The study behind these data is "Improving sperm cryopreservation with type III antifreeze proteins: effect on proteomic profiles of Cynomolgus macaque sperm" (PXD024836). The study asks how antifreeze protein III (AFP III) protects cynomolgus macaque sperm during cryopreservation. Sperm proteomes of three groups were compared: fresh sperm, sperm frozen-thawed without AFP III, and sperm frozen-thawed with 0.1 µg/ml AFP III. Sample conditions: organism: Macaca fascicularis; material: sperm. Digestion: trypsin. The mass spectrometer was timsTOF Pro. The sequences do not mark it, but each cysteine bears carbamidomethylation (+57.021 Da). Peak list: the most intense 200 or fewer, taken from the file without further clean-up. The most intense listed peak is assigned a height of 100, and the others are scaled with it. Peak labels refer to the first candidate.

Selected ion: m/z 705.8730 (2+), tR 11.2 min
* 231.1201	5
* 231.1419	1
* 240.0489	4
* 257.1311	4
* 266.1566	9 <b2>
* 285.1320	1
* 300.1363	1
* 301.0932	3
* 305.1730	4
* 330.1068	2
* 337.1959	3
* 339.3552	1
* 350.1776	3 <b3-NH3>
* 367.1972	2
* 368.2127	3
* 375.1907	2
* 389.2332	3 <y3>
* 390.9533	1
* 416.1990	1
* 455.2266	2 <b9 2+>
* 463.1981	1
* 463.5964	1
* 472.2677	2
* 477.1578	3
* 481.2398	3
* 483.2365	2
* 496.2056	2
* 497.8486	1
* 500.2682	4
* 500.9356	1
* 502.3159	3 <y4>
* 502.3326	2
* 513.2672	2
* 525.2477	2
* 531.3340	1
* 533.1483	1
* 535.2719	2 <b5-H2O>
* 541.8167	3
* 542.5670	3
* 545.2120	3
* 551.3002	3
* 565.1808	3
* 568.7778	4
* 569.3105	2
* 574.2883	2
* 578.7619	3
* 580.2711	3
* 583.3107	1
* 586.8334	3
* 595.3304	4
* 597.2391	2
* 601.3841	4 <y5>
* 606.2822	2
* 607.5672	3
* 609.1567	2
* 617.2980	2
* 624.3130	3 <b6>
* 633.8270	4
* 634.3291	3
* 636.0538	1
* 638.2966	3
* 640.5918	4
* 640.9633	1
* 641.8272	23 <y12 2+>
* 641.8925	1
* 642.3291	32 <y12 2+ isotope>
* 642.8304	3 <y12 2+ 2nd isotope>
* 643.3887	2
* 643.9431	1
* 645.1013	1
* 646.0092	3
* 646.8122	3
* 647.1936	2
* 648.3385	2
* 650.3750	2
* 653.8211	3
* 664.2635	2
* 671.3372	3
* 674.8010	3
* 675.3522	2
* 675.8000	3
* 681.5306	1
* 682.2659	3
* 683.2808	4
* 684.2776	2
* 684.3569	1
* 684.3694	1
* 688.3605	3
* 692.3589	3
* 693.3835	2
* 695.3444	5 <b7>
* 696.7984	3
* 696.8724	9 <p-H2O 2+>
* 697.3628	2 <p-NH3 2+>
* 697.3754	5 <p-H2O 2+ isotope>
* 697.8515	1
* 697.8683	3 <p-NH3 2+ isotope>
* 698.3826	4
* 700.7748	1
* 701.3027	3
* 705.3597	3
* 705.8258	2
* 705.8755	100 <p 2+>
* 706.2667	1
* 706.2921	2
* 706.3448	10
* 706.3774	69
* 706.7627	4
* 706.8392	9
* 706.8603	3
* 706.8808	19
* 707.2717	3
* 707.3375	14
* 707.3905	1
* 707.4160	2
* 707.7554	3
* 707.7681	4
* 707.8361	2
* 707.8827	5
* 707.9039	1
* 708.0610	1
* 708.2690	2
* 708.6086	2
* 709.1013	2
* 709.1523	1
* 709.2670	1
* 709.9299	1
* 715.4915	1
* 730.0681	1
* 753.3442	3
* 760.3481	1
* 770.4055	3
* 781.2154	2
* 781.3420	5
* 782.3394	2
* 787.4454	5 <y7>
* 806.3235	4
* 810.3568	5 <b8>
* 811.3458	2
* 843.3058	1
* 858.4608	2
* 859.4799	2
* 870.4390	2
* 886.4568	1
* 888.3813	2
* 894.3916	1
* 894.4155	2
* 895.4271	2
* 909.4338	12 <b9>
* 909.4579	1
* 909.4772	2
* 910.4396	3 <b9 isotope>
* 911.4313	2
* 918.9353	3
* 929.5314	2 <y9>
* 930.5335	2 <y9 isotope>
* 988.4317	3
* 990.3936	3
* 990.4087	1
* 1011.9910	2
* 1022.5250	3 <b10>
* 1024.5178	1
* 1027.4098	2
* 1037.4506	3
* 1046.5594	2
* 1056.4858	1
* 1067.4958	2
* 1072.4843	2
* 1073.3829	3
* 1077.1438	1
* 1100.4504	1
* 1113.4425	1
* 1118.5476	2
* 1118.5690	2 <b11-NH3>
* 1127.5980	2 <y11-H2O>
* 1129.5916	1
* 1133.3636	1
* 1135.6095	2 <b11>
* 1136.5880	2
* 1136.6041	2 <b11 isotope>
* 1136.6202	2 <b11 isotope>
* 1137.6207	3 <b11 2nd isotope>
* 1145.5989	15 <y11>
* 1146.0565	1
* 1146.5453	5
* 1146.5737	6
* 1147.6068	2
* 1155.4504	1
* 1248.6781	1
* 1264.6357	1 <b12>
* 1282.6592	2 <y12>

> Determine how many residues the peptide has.
The peptide has 13 residues.

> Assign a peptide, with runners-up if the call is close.
#1 KHTDAAADVLLEK (confident)

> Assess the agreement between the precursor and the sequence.
Computed m/z 705.8830, giving -14.2 ppm error.

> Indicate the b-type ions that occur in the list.
b2, b6, b7, b8, b9, b10, b11 and b12.

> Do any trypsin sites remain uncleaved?
The sequence shows 1: after K1.